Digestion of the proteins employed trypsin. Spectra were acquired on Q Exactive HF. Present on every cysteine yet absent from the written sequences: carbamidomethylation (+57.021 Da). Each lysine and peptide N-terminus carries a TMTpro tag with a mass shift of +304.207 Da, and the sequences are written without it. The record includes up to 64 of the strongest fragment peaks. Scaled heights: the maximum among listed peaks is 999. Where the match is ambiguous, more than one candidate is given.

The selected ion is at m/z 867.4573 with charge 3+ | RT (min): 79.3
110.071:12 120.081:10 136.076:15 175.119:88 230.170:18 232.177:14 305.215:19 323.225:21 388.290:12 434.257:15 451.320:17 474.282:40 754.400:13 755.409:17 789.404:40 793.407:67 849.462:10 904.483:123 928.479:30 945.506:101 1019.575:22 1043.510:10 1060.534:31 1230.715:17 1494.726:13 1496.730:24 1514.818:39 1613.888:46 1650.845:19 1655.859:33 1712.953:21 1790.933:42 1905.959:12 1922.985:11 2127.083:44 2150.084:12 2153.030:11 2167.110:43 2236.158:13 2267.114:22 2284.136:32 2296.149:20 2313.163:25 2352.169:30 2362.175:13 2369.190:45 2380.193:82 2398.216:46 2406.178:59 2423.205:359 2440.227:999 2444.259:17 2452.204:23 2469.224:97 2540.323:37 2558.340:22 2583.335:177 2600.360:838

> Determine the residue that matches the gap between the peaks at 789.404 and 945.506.
Subtraction gives 156.102, which matches the residue mass of arginine (R) (156.101).

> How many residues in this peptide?
It has 14 residues.

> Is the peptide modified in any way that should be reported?
No, none to report.

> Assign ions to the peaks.
2600.360 (parent), 904.483 (y10 2+), 945.506 (y6), 175.119 (y1), 793.407 (b4), 2127.083 (b11), 2167.110 (y13), 1790.933 (y10-NH3), 789.404 (y5), 474.282 (y3), 1655.859 (b8), 1060.534 (y7), 928.479 (y6-NH3), 2313.163 (b12), 2296.149 (b12-NH3), 305.215 (cleaved tag), 434.257 (b1), 2150.084 (y13-NH3), 1905.959 (y11-NH3), 1922.985 (y11), 1043.510 (y7-NH3)

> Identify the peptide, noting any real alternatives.
EMIDKWEDRWEWLR
How sure: confident

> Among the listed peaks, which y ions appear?
y1, y3, y5, y6, y7, y10, y11 and y13.

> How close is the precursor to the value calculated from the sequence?
Theory gives m/z 867.4574; the error is then -0.1 ppm.

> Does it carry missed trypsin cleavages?
It contains 2, located after K5 and R9.

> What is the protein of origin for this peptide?
Spectrin beta chain (Sptbn1, A6JQC5), residues 2001 to 2014.